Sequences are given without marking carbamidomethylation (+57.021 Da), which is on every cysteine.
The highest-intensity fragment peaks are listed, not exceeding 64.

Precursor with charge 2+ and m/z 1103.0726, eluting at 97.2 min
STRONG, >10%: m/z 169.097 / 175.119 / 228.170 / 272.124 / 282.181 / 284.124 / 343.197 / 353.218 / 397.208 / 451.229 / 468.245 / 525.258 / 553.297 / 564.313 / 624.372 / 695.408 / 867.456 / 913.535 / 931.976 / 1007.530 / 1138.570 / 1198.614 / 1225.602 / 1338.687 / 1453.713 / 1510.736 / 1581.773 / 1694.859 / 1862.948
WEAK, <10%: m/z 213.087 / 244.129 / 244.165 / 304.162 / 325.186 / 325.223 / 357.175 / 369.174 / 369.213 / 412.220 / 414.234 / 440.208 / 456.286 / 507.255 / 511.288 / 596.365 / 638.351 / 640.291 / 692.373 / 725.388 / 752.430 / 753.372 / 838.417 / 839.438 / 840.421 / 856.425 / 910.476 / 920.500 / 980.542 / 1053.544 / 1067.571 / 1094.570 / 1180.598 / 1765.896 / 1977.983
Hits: {"VKDPALAGDLSMPAFQIFER": "99%"}
Modifications: none
Chemical formula: C100H157N25O29S
Cleavages seen: 19 of 19
From protein: 5'-nucleotidase family protein (MXAN_2470, Q1D9I3)
Residues: 171-190
Observed mass: 2204.131 Da
Fragment annotation: 169.097 is int. PA | 175.119 is y1 | 213.087 is int. DP | 228.170 is b2 | 244.129 is int. KD | 282.181 is int. PAL | 284.124 is int. DPA | 304.162 is y2 | 325.186 is b3-H2O | 343.197 is b3 | 353.218 is int. PALA | 357.175 is int. LAGD | 397.208 is int. DPAL | 412.220 is int. KDPA | 451.229 is y3 | 511.288 is b5 | 564.313 is y4 | 624.372 is b6 | 692.373 is y5 | 695.408 is b7 | 752.430 is b8 | 839.438 is y6 | 867.456 is b9 | 910.476 is y7 | 931.976 is y17²⁺ | 980.542 is b10 | 1007.530 is y8 | 1053.544 is y19²⁺ | 1067.571 is b11 | 1138.570 is y9 | 1180.598 is b12-H2O | 1198.614 is b12 | 1225.602 is y10 | 1338.687 is y11 | 1453.713 is y12 | 1510.736 is y13 | 1581.773 is y14 | 1694.859 is y15 | 1765.896 is y16 | 1862.948 is y17 | 1977.983 is y18

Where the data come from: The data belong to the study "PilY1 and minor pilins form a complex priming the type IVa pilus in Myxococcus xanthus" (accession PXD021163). organism=Myxococcus xanthus DK 1622. Proteins were digested with trypsin. Spectra were acquired on Q Exactive.